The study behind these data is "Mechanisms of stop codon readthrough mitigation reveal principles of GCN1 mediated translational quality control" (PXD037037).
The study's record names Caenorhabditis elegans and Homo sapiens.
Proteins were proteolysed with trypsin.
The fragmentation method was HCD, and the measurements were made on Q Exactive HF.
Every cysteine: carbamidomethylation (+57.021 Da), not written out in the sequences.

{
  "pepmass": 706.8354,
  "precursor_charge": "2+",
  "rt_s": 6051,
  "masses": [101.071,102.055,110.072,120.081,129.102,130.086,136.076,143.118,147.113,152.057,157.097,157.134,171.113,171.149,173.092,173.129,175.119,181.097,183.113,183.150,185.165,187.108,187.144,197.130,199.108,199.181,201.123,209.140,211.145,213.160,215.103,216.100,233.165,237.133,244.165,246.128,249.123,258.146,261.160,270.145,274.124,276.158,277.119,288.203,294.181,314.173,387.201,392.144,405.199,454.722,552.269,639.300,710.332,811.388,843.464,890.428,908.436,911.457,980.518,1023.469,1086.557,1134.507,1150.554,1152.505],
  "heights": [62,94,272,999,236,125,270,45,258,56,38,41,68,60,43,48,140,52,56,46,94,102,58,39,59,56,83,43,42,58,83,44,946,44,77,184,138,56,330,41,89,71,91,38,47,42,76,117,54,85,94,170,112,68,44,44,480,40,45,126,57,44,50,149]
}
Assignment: LFEDPTASFEEK
Confidence in the match: secure, 99%
Alternative assignments: none
Modified residues: none
Calculated monoisotopic mass: 1411.6507 Da
Matched intensity: 66%
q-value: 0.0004
Protein: NR LBD domain-containing protein (CELE_Y39E4B.10, A0A679L8N0)
Protein's organism: Caenorhabditis elegans
Fragment matches:
imm E	102.055
imm F	120.081
y1-18	129.102
y1-17	130.086
y1	147.113
int(PT-28)	171.113
int(TA)	173.092
int(PT-18)	181.097
int(PT)	199.108
a2	233.165
int(FE-28)	249.123
y2-18	258.146
b2	261.160
int(PTA)	270.145
y2	276.158
int(FE)	277.119
int(FED)	392.144
y3	405.199
y8^2	454.722
y4	552.269
y5	639.300
y6	710.332
y7	811.388
y8-18	890.428
y8	908.436
y9	1023.469
y10-18	1134.507
y10	1152.505